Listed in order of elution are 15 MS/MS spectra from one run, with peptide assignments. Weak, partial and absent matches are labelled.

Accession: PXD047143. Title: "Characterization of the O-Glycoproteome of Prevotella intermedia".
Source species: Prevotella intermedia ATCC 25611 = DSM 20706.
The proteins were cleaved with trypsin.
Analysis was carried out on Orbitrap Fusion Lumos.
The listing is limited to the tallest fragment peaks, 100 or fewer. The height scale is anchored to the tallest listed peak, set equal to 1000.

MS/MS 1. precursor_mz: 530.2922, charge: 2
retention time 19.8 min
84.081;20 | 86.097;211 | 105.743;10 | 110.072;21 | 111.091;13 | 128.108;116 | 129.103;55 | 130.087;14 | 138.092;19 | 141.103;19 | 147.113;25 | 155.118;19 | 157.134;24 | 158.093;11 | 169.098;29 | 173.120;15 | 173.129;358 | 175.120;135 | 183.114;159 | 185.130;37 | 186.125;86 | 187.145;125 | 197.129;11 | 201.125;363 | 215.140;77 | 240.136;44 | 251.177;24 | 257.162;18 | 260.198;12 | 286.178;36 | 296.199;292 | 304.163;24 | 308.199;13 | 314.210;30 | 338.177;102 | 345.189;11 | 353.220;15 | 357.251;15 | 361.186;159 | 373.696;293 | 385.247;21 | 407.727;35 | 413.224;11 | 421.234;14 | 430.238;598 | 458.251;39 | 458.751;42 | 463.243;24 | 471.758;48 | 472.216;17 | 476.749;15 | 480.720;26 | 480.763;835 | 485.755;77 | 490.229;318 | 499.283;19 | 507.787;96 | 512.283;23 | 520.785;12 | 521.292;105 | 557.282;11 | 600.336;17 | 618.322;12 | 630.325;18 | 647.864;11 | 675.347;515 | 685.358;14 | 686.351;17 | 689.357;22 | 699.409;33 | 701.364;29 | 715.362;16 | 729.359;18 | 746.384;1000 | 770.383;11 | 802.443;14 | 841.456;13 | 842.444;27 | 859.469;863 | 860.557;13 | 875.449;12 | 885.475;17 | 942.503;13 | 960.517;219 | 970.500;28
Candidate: VTLAK[Carbamidomethyl]EGER
Match confidence: more likely than not, 75%
Other possibilities: none close
Identified fragments:
86.097,imm. L/I
157.134,int(LA-CO)
158.093,y1-NH3
173.129,a2
175.120,y1
183.114,b2-H2O
185.130,int(LA)
187.145,int(TL-CO)
197.129,int(TL-H2O)
201.125,b2
215.140,int(TL)
257.162,int(AK[Carbamidomethyl])
286.178,int(TLA)
296.199,b3-H2O
304.163,y2
314.210,b3
338.177,y5++
357.251,a4
361.186,y3
373.696,y6++
385.247,b4
421.234,y7-H2O++
430.238,y7++
471.758,y8-H2O++
472.216,y4-H2O
480.763,y8++
490.229,y4
521.292,parent-H2O++
675.347,y5
699.409,b6
729.359,y6-NH3
746.384,y6
841.456,y7-H2O
842.444,y7-NH3
859.469,y7
885.475,b8
942.503,y8-H2O
960.517,y8

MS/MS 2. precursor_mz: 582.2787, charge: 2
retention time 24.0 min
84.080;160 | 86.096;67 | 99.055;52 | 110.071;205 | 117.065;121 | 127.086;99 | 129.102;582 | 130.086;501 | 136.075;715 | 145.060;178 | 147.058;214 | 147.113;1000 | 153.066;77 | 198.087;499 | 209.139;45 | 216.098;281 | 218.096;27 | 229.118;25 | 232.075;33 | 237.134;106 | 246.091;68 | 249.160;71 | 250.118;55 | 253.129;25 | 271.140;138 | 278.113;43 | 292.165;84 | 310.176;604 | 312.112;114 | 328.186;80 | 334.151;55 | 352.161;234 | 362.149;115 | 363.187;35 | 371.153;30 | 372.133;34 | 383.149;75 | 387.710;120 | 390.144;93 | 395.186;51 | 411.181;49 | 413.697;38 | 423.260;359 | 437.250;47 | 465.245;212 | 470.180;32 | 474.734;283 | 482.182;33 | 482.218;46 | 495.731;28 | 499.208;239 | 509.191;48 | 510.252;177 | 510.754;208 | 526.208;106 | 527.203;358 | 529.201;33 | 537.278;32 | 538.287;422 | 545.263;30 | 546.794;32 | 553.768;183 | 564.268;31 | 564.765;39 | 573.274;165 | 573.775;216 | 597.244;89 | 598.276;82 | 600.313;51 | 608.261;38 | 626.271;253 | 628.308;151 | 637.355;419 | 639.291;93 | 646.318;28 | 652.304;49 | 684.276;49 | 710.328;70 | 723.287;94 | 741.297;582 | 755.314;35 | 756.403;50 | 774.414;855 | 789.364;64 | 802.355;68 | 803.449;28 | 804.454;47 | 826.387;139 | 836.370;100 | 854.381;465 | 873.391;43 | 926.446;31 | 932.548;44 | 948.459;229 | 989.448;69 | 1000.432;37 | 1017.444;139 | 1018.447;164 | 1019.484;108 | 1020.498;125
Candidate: not identified

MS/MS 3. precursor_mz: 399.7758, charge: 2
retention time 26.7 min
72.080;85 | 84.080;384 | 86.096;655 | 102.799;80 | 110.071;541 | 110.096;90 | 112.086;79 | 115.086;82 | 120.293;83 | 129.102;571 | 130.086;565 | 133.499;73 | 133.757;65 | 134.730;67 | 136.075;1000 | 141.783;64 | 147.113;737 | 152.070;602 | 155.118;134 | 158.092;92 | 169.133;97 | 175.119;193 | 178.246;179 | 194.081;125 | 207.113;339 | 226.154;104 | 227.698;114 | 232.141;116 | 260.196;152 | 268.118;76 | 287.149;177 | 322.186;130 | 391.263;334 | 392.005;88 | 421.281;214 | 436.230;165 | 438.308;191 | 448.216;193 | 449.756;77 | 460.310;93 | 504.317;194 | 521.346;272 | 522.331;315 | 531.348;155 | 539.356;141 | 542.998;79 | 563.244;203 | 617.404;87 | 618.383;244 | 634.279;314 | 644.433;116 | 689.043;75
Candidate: [Delta:H(2)C(2)]-KAIVTIK
Match confidence: highly likely, 90%
Other possibilities: none close
Explained intensity: 44% | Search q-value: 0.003
Identified fragments:
72.080,imm. V
84.080,imm. K-NH3
86.096,imm. L/I
129.102,y1-H2O
130.086,y1-NH3
147.113,y1
155.118,b1
226.154,b2
260.196,y2
391.263,parent-NH3++
421.281,b4-NH3
438.308,b4
460.310,y4
521.346,b5-H2O
522.331,b5-NH3
539.356,b5
644.433,y6

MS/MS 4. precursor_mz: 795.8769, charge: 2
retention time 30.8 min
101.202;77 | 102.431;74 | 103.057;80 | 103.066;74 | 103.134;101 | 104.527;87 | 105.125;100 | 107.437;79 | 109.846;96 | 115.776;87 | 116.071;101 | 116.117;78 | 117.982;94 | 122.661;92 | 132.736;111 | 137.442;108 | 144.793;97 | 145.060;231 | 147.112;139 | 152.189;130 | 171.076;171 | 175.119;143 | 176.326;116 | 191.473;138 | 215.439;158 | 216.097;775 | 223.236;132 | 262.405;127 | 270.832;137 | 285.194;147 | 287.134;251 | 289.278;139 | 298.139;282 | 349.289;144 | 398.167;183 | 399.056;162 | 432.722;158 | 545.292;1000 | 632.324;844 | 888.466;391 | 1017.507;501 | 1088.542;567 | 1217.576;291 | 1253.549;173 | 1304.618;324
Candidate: SGAASEAEE[Methyl]LSPAETK
Match confidence: highly likely, 85%
Other possibilities: none close
Explained intensity: 59% | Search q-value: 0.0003
Identified fragments:
145.060,b2
147.112,y1
216.097,b3
287.134,b4
298.139,int(PAE)
545.292,y5
632.324,y6
888.466,y8
1017.507,y9
1088.542,y10
1217.576,y11
1304.618,y12

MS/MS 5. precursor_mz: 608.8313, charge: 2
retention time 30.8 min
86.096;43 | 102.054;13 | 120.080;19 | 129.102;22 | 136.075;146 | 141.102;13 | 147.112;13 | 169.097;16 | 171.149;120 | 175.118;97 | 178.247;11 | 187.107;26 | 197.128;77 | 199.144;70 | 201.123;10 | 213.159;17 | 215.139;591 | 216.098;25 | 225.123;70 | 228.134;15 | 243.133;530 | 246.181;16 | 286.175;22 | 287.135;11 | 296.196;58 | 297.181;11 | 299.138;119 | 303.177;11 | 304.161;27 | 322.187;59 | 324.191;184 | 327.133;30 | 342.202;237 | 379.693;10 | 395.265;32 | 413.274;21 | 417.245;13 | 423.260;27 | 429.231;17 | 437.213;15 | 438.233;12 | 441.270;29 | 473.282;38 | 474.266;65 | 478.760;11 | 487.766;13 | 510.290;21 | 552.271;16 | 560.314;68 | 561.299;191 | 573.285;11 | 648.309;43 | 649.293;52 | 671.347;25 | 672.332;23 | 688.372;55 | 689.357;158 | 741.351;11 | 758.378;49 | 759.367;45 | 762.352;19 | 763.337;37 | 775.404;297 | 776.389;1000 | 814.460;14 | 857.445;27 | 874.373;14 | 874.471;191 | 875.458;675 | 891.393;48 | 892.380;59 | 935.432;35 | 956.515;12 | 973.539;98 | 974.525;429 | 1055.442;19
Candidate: EIVVSQSGIQ[Deamidated]R
Match confidence: almost certain, 99%
Other possibilities: none close
Explained intensity: 73% | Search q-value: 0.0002
Identified fragments:
86.096,imm. L/I
102.054,a1
169.097,int(VS-H2O)
171.149,int(VV-CO)
175.118,y1
187.107,int(VS)
199.144,int(VV)
213.159,int(IV)
215.139,a2
216.098,int(SQ)
225.123,b2-H2O
243.133,b2
286.175,int(VVS)
287.135,y2-NH3
304.161,y2
324.191,b3-H2O
342.202,b3
379.693,y7-H2O++
413.274,a4
417.245,y3
423.260,b4-H2O
429.231,y8-H2O++
438.233,y8++
441.270,b4
474.266,y4
478.760,y9-H2O++
487.766,y9++
510.290,b5-H2O
561.299,y5
671.347,y6-H2O
672.332,y6-NH3
689.357,y6
758.378,y7-H2O
759.367,y7-NH3
776.389,y7
857.445,y8-H2O
875.458,y8
956.515,y9-H2O
974.525,y9

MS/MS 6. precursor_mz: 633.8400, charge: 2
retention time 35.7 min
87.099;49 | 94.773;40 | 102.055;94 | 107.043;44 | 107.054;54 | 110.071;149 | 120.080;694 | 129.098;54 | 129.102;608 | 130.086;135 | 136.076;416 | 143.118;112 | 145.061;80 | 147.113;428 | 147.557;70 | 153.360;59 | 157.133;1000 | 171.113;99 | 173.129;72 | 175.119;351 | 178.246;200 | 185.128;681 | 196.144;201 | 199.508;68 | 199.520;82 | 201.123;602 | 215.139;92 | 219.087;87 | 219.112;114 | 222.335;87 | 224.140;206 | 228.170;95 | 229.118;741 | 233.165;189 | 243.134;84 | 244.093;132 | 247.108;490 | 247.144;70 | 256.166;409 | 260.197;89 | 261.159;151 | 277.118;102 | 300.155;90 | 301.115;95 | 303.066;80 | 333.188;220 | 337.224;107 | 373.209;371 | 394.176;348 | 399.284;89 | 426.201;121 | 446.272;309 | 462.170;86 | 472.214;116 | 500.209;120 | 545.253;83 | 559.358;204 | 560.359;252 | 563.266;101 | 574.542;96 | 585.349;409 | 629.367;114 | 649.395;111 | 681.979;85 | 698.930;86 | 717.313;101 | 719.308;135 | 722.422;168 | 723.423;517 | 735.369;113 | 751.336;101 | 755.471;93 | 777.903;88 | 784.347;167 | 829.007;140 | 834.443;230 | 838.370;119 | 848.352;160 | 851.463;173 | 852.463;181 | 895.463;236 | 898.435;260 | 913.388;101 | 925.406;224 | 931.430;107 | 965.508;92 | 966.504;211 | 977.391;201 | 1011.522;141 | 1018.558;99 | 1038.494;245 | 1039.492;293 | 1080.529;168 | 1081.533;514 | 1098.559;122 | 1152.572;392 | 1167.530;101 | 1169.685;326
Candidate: IADNEYILSAR with an M+2 precursor
Match confidence: highly likely, 90%
Other possibilities: AIAIYDQM[Oxidation]VVK, less likely, 5%
Different peptides fit this precursor.
Explained intensity: 30% | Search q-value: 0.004
Identified fragments (best match):
102.055,imm. E
136.076,imm. Y
157.133,a2
175.119,y1
185.128,b2
300.155,b3
301.115,int(ADN)
333.188,y3
446.272,y4
559.358,y5
560.359,y5 isotope
722.422,y6
723.423,y6 isotope
834.443,y7-NH3
851.463,y7
852.463,y7 isotope
965.508,y8
966.504,y8 isotope
1080.529,y9
1081.533,y9 isotope

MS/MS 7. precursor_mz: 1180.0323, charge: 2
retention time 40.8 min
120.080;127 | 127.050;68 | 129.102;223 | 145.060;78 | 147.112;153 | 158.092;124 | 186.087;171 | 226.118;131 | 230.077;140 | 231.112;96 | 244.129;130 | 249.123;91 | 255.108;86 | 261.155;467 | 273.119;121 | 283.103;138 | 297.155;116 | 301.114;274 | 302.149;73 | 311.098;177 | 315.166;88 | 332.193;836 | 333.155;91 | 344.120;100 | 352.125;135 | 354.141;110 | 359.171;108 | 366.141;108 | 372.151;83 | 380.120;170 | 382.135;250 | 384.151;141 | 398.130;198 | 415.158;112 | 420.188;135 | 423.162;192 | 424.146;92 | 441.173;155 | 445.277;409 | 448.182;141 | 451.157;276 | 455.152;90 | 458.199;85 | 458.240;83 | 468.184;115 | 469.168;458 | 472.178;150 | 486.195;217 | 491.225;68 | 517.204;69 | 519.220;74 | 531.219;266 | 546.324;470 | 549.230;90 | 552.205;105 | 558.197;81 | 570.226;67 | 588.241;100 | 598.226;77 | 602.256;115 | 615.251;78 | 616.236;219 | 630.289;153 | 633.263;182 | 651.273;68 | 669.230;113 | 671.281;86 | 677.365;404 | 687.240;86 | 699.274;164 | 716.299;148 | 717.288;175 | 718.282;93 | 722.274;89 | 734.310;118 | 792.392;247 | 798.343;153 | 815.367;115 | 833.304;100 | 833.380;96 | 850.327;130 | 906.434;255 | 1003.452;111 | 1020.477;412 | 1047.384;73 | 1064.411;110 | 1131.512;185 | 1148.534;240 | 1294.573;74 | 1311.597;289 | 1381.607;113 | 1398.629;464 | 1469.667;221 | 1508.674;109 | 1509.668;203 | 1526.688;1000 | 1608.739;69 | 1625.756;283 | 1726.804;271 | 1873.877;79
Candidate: NAN[Deamidated]GGAFTVGASYQNNDMTIANK
Match confidence: almost certain, 98%
Other possibilities: none close
Explained intensity: 68% | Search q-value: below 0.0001
Identified fragments:
120.080,imm. F
129.102,y1-H2O
147.112,y1
158.092,a2
186.087,b2
230.077,int(ND)
231.112,int(FT-H2O)
244.129,y2-NH3
249.123,int(FT)
261.155,y2
273.119,a3
283.103,b3-H2O
301.114,b3
315.166,y3-NH3
332.193,y3
333.155,int(GGAF)
344.120,int(NND)
398.130,b5-NH3
415.158,b5
445.277,y4
458.199,a6
468.184,b6-H2O
469.168,b6-NH3
472.178,int(QNND)
486.195,b6
546.324,y5
615.251,b7-H2O
616.236,b7-NH3
633.263,b7
677.365,y6
716.299,b8-H2O
717.288,b8-NH3
734.310,b8
792.392,y7
815.367,b9-H2O
833.380,b9
906.434,y8
1003.452,y9-NH3
1020.477,y9
1131.512,y10-NH3
1148.534,y10
1294.573,y11-NH3
1311.597,y11
1381.607,y12-NH3
1398.629,y12
1469.667,y13
1508.674,y14-H2O
1509.668,y14-NH3
1526.688,y14
1608.739,y15-NH3
1625.756,y15
1726.804,y16
1873.877,y17

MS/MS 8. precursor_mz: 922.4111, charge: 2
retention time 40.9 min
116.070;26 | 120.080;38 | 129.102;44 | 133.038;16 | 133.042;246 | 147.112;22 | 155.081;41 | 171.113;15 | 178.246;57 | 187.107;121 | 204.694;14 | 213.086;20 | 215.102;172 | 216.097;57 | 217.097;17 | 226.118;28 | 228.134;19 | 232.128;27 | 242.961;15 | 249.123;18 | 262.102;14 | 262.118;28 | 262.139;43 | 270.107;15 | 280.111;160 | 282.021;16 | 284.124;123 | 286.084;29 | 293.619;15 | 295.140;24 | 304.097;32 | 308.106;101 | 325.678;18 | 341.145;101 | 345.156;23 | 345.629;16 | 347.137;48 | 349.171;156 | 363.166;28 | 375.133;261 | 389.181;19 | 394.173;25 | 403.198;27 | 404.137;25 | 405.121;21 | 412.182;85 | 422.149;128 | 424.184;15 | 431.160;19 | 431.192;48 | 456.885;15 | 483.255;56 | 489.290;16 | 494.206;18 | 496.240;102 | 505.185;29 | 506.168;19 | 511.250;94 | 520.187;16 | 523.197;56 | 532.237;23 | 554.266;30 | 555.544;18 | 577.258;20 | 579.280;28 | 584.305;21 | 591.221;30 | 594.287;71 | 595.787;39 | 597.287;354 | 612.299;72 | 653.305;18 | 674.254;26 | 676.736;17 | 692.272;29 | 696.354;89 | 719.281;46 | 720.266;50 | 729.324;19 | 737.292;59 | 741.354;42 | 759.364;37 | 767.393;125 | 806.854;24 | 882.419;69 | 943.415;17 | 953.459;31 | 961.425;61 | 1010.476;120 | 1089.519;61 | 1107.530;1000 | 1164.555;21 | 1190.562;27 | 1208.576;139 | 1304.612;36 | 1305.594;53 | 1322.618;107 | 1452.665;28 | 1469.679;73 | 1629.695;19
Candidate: AE[Methyl]C[Carbamidomethyl]FNTPGADAVTFSDK
Match confidence: highly likely, 90%
Other possibilities: none close
Explained intensity: 78% | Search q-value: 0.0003
Identified fragments:
120.080,imm. F
129.102,y1-H2O
133.042,imm. C(cam)
147.112,y1
155.081,int(PG)
171.113,int(AV)
187.107,a2
215.102,b2
216.097,int(NT)
226.118,int(PGA)
249.123,int(TF)
262.118,int(FN)
262.139,y2
280.111,int(C[Carbamidomethyl]F-CO)
286.084,int(E[Methyl]C[Carbamidomethyl]-H2O)
304.097,int(E[Methyl]C[Carbamidomethyl])
308.106,int(C[Carbamidomethyl]F)
341.145,int(PGAD)
345.156,int(FNT-H2O)
347.137,a3
349.171,y3
363.166,int(FNT)
375.133,b3
412.182,int(PGADA)
422.149,int(C[Carbamidomethyl]FN)
496.240,y4
511.250,int(PGADAV)
523.197,int(C[Carbamidomethyl]FNT)
554.266,y11++
579.280,y5-H2O
595.787,y12-H2O++
597.287,y5
653.305,y13-NH3++
696.354,y6
719.281,b6-H2O
720.266,b6-NH3
737.292,b6
767.393,y7
806.854,y15-NH3++
882.419,y8
953.459,y9
1010.476,y10
1089.519,y11-H2O
1107.530,y11
1190.562,y12-H2O
1208.576,y12
1304.612,y13-H2O
1305.594,y13-NH3
1322.618,y13
1452.665,y14-NH3
1469.679,y14

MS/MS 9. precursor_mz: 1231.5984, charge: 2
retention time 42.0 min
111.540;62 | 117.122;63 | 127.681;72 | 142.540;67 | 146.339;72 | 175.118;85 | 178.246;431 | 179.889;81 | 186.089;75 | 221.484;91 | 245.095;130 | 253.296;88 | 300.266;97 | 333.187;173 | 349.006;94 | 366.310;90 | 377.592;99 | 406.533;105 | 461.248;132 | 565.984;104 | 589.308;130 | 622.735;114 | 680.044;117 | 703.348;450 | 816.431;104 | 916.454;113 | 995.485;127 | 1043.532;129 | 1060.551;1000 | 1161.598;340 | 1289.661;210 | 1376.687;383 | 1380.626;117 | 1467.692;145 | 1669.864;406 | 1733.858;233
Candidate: VLNEGTDPM[Oxidation]LSQTPFINQQTGR
Match confidence: highly likely, 95%
Other possibilities: none close
Explained intensity: 62% | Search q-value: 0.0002
Identified fragments:
175.118,y1
245.095,int(PM[Oxidation])
333.187,y3
461.248,y4
589.308,y5
703.348,y6
816.431,y7
1043.532,y9-NH3
1060.551,y9
1161.598,y10
1289.661,y11
1376.687,y12
1669.864,y15-CH4SO
1733.858,y15

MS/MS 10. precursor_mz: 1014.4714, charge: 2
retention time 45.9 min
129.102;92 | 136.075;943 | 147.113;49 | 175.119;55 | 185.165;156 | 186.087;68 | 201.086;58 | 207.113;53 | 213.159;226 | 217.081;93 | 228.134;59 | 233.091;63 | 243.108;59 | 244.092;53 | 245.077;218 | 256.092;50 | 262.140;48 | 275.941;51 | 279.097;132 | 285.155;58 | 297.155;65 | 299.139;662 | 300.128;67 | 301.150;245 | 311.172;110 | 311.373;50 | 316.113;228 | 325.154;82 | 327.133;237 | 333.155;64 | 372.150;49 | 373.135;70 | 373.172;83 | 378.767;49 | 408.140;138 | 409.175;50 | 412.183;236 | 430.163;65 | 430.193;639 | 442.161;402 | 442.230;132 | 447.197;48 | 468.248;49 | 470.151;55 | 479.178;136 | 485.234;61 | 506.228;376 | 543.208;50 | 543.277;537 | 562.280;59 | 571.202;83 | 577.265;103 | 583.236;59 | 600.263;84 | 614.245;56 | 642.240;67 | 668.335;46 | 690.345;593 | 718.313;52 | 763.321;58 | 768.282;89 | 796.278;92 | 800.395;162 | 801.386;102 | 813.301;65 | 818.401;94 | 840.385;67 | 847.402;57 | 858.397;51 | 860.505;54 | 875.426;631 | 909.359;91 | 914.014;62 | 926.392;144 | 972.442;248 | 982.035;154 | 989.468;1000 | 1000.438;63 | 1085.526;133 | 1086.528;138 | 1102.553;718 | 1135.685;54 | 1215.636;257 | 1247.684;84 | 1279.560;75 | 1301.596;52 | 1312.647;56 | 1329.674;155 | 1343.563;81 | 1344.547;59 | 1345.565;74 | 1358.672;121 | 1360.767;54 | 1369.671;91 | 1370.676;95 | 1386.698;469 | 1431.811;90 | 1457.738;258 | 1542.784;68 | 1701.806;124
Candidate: YYDEAGNLINGQFIEN[Ammonia-loss]GK
Match confidence: more likely than not, 75%
Other possibilities: none close
Identified fragments:
129.102,y1-H2O
136.075,imm. Y
147.113,y1
186.087,int(GQ)
201.086,int(EA)
217.081,int(DE-CO)
228.134,int(NL)
243.108,int(AGN)
245.077,int(DE)
279.097,int(YD)
285.155,int(GNL)
299.139,a2
300.128,int(NGQ)
301.150,y3
316.113,int(DEA)
327.133,b2
333.155,int(GQF)
372.150,int(EAGN)
373.135,int(DEAG)
408.140,int(YDE)
412.183,y4-H2O
430.193,y4
442.161,b3
447.197,int(NGQF)
479.178,int(YDEA)
543.208,a4
543.277,y5
571.202,b4
614.245,a5
642.240,b5
690.345,y6
796.278,b7-NH3
800.395,y7-H2O
813.301,b7
818.401,y7
858.397,y8-NH3
875.426,y8
909.359,b8-NH3
926.392,b8
972.442,y9-NH3
989.468,y9
1085.526,y10-NH3
1086.528,y10-NH3 isotope
1102.553,y10
1215.636,y11
1312.647,y12-NH3
1329.674,y12
1369.671,y13-NH3
1370.676,y13-NH3 isotope
1386.698,y13
1457.738,y14
1701.806,y16

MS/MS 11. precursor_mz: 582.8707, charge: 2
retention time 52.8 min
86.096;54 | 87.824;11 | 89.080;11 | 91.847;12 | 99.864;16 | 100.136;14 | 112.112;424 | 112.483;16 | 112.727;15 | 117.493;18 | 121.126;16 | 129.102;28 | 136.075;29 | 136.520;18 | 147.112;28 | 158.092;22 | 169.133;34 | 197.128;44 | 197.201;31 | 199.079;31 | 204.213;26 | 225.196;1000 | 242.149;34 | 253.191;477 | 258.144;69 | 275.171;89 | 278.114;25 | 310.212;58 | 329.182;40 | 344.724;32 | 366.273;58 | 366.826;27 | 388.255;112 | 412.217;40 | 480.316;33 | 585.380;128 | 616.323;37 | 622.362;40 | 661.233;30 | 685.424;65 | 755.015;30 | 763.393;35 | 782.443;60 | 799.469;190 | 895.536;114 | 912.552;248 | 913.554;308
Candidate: [Delta:H(2)C(2)]-LLLNTPVIQK
Match confidence: highly likely, 85%
Other possibilities: none close
Explained intensity: 74% | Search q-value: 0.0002
Identified fragments:
86.096,imm. L/I
112.112,a1
129.102,y1-H2O
147.112,y1
169.133,int(PV-CO)
197.128,int(PV)
225.196,a2
242.149,int(IQ)
253.191,b2
258.144,y2-NH3
275.171,y2
310.212,int(PVI)
329.182,int(LNT)
366.273,b3
388.255,y3
412.217,int(NTPV)
480.316,b4
685.424,y6
782.443,y7-NH3
799.469,y7
912.552,y8

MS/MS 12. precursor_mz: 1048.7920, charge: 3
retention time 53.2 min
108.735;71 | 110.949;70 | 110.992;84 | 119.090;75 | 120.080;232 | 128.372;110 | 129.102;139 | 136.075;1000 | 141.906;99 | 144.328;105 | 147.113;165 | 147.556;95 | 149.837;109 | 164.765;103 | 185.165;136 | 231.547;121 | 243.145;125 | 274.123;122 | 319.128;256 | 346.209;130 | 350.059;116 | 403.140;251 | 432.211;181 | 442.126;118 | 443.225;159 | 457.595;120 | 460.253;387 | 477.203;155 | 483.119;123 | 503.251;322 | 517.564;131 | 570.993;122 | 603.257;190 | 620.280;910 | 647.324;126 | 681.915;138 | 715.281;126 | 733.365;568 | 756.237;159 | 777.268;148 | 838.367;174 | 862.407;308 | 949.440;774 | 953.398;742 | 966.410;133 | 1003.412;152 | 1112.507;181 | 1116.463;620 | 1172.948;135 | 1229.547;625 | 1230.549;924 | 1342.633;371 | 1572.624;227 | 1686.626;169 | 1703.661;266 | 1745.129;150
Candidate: NKDFDAFDYIIVMDDDNYSEIC[Carbamidomethyl]NQAK with an M+1 precursor
Match confidence: more likely than not, 80%
Other possibilities: NKDFDAFDYIIVMDDDN[Deamidated]YSEIC[Carbamidomethyl]NQAK, less likely, 15%
Either deamidation, or the instrument picked a heavier isotope.
Identified fragments (best match):
120.080,imm. F
129.102,y1-H2O
136.075,imm. Y
147.113,y1
243.145,b2
274.123,int(IC[Carbamidomethyl])
346.209,y3
403.140,int(C[Carbamidomethyl]NQ)
443.225,y4-NH3
460.253,y4
477.203,b8++
603.257,y5-NH3
620.280,y5
733.365,y6
838.367,b7
862.407,y7
949.440,y8
953.398,b8
1112.507,y9
1116.463,b9
1229.547,b10
1230.549,b10 isotope
1342.633,b11

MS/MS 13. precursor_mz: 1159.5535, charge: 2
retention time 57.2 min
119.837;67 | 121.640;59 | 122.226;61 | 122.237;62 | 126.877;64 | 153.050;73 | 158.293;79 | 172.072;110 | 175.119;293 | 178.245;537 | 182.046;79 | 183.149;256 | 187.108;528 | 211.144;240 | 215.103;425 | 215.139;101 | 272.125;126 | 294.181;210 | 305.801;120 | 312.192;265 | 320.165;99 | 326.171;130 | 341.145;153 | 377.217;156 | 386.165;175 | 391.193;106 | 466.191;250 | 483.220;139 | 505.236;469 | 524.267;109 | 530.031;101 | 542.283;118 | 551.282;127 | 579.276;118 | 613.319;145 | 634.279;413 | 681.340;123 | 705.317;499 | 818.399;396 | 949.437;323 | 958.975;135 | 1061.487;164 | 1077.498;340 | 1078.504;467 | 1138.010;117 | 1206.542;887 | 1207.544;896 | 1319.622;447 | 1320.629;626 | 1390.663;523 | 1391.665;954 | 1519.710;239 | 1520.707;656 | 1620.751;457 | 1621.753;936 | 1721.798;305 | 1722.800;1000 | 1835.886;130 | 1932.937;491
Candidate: DVGNPLTTEAIEQMLAENSER with an M+1 precursor
Match confidence: almost certain, 99%
Other possibilities: none close
Explained intensity: 82% | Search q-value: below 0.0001
Identified fragments:
172.072,int(GN)
175.119,y1
183.149,int(PL-CO)
187.108,a2
211.144,int(PL)
215.103,b2
215.139,int(LT)
272.125,b3
294.181,int(PLT-H2O)
312.192,int(PLT)
386.165,b4
391.193,y3
466.191,b5-NH3
483.220,b5
505.236,y4
542.283,int(PLTTE)
579.276,b6-NH3
613.319,int(PLTTEA)
634.279,y5
705.317,y6
818.399,y7
949.437,y8
1077.498,y9
1078.504,y9 isotope
1206.542,y10
1207.544,y10 isotope
1319.622,y11
1320.629,y11 isotope
1390.663,y12
1391.665,y12 isotope
1519.710,y13
1520.707,y13 isotope
1620.751,y14
1621.753,y14 isotope
1721.798,y15
1722.800,y15 isotope

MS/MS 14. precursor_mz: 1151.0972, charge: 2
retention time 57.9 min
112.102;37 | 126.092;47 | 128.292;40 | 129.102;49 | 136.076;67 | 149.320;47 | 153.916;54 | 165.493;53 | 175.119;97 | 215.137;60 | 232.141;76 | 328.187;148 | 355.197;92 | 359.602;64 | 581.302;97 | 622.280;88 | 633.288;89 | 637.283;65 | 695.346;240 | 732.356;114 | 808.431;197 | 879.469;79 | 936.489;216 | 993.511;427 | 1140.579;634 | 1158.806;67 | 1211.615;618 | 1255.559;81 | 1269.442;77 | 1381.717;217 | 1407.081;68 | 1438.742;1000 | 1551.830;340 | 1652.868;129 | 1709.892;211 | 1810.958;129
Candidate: VDIYTGTLGK[Acetyl]AFGGALGGFTTGR
Match confidence: highly likely, 90%
Other possibilities: none close
Explained intensity: 84% | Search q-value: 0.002
Identified fragments:
126.092,imm. K(ac)-NH3
136.076,imm. Y
175.119,y1
215.137,int(TL)
232.141,y2
328.187,b3
581.302,y5
695.346,y7
732.356,b7-H2O
808.431,y8
879.469,y9
936.489,y10
993.511,y11
1140.579,y12
1211.615,y13
1381.717,y14
1438.742,y15
1551.830,y16
1652.868,y17
1709.892,y18
1810.958,y19

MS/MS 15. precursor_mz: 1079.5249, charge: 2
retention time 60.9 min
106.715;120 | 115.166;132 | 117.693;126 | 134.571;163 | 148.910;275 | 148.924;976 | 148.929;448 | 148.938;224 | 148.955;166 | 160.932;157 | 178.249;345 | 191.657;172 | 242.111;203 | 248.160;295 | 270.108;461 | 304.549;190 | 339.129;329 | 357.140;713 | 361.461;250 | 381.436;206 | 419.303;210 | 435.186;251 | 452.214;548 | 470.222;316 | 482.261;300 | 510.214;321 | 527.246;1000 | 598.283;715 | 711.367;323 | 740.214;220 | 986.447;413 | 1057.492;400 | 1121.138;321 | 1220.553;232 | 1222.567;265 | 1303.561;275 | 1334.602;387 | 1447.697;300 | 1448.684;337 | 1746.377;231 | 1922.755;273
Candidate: [Delta:H(2)C(2)]-NESLGALINYAGGFAGDAYTK
Match confidence: highly likely, 90%
Other possibilities: none close
Explained intensity: 53% | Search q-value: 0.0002
Identified fragments:
242.111,a2
248.160,y2
270.108,b2
339.129,b3-H2O
357.140,b3
452.214,b4-H2O
470.222,b4
482.261,y4
510.214,b5-NH3
527.246,b5
598.283,b6
711.367,b7
986.447,y10
1057.492,y11
1220.553,y12
1334.602,y13
1447.697,y14